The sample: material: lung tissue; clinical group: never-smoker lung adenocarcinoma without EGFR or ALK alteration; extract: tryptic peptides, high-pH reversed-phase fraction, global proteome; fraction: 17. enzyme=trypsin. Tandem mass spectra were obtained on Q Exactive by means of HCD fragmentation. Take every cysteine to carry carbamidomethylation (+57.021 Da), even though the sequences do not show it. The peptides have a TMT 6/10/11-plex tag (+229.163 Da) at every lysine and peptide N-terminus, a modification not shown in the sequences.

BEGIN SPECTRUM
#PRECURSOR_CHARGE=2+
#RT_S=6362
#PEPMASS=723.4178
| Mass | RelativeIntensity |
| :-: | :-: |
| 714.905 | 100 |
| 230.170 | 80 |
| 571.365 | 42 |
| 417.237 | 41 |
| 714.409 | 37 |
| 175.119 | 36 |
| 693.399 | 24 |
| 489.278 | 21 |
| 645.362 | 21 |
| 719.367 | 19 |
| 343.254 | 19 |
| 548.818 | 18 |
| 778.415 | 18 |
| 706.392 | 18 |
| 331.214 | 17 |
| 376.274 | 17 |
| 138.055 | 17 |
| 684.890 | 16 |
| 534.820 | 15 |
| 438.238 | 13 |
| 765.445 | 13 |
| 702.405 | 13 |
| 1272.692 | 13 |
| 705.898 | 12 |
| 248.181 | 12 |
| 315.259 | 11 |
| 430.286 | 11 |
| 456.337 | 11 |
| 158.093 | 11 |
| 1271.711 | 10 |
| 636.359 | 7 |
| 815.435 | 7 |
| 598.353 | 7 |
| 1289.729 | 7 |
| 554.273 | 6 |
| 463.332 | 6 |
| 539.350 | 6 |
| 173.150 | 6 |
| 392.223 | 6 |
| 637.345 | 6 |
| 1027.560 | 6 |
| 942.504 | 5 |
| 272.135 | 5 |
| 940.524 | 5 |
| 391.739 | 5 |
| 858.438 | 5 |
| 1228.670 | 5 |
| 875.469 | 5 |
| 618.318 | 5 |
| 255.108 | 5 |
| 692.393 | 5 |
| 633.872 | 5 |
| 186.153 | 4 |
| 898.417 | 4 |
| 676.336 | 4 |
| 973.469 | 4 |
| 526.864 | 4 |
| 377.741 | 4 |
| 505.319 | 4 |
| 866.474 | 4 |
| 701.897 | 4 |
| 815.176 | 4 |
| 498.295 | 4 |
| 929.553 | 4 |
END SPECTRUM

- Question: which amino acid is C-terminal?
  Arginine (R)

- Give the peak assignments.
  175.12 y1 +R, 489.28 y4 +SLN, 618.32 y5 +E, 719.37 y6 +T, 875.47 y7 +R, 438.24 y7 2+, 343.25 b1 +L, 456.34 b2 +I, 571.37 b3 +D, 1271.71 b9, 636.36 b9 2+, 158.09 y1-NH3, 272.14 y2-NH3, 858.44 y7-NH3, 973.47 y8-NH3, 940.52 b6-NH3, 1027.56 b7-NH3, 315.26 a1, 714.41 parent-H2O 2+, 714.91 parent-NH3 2+, 230.17 intact tag

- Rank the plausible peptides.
  LIDRTESLNR 99%

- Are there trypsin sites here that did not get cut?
  It contains 1, located after R4.

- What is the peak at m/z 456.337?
  At m/z 456.337: b2, corresponding to the first 2 residues (LI), charge 1+.

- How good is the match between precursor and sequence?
  Calculated m/z 723.4173 implies an error of +0.7 ppm.

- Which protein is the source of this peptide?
  Lymphocyte-specific protein 1 (LSP1, P33241), residues 198 to 207.